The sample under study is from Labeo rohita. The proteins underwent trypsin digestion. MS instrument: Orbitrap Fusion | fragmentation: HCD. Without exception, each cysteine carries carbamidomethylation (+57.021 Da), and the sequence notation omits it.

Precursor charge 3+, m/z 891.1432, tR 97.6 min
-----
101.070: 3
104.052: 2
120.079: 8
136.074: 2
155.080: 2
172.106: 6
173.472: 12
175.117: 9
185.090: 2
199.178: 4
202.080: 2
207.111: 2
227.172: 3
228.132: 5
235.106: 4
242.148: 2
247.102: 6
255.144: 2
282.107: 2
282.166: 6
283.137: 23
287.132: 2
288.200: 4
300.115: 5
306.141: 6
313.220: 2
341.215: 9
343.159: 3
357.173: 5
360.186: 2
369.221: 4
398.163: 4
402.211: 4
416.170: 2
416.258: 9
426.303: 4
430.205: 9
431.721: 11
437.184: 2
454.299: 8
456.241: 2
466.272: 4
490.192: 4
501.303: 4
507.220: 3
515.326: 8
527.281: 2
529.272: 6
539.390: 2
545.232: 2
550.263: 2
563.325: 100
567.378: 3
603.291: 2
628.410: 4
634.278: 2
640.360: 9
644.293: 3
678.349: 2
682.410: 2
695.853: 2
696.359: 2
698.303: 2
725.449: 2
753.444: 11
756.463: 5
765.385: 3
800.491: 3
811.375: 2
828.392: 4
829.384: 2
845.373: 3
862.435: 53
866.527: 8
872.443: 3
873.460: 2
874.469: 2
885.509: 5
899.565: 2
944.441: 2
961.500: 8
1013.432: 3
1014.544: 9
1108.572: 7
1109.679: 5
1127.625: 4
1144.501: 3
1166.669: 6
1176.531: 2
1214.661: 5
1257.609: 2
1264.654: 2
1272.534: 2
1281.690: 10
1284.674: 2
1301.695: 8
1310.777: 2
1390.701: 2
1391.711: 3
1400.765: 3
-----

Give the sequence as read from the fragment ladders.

Converting the precursor at m/z 891.1432 (3+) to neutral mass gives 2670.408 Da.

Start at 19.018 (water plus a proton) and follow the y series from the C-terminus:
y1 175.117: +156.099 = R
y3 369.221: +194.104 = a gap consistent with P + P
y4 466.272: +97.051 = P
y5 563.325: +97.053 = P
y6 678.349: +115.024 = D
y7 765.385: +87.036 = S
y8 862.435: +97.050 = P
y9 961.500: +99.065 = V
y10 1108.572: +147.072 = F
y 1390.701: +282.129 = a gap (residues unknown)
Final y -> MH+: 1280.71 = a gap (residues unknown)

Beginning at a proton (1.007), read the b ions from the N-terminus:
b2 227.172: +226.165 = a gap consistent with L/I + L/I
b 341.215: +114.043 = a gap consistent with N, or G + G
b 454.299: +113.084 = L/I
b 567.378: +113.079 = L/I
b 682.410: +115.032 = D
b 753.444: +71.034 = A
b 866.527: +113.083 = L/I
b 1166.669: +300.142 = a mass that would fit H + Y, or N + W
b 1281.690: +115.021 = D

Sequence with mass gaps: <gap 226.165><gap 114.043>LLDAL<gap 300.142>D<gap 282.129>FVPSDPP<gap 194.104>R. Any L could be I.

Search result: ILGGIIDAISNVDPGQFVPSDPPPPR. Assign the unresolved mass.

226.165 = IL (calculated 226.168)
114.043 = GG (calculated 114.043)
300.142 = SNV (calculated 300.143)
282.129 = PGQ (calculated 282.133)
194.104 = PP (calculated 194.106)
The whole peptide comes to 2670.402 Da, against 2670.408 measured.

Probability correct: 99%
Ion assignments: 101.070 is imm(Q); 120.079 is imm(F); 155.080 is PG internal; 175.117 is y1+; 185.090 is PS internal; 199.178 is a2+; 202.080 is SN internal; 227.172 is b2+; 228.132 is LGG internal; 255.144 is y2-NH3+; 282.107 is PSD-H2O internal; 282.166 is y5++; 283.137 is PGQ internal; 300.115 is PSD internal; 313.220 is a4+; 341.215 is b4+; 369.221 is y3+; 398.163 is DPGQ internal; 426.303 is a5+; 430.205 is PGQF internal; 431.721 is y8++; 454.299 is b5+; 466.272 is y4+; 529.272 is PGQFV internal; 539.390 is a6+; 563.325 is y5+; 567.378 is b6+; 678.349 is y6+; 682.410 is b7+; 695.853 is y13++; 696.359 is y13++ isotope; 725.449 is a8+; 753.444 is b8+; 765.385 is y7+; 862.435 is y8+; 866.527 is b9+; 961.500 is y9+; 1108.572 is y10+; 1166.669 is b12+; 1264.654 is b13-NH3+; 1281.690 is b13+; 1390.701 is y13+; 1391.711 is y13+ isotope
Likely also present: YAAMLNGYQMQVSSLEEQLVQLR [z=3] - 235.106 is b2+; 288.200 is y2+; 306.141 is b3+; 416.258 is y3+; 437.184 is b4+; 515.326 is y4+; 550.263 is b5+; 628.410 is y5+; 756.463 is y6+; 885.509 is y7+; 1014.544 is y8+; 1127.625 is y9+; 1214.661 is y10+; 1301.695 is y11+; 1400.765 is y12+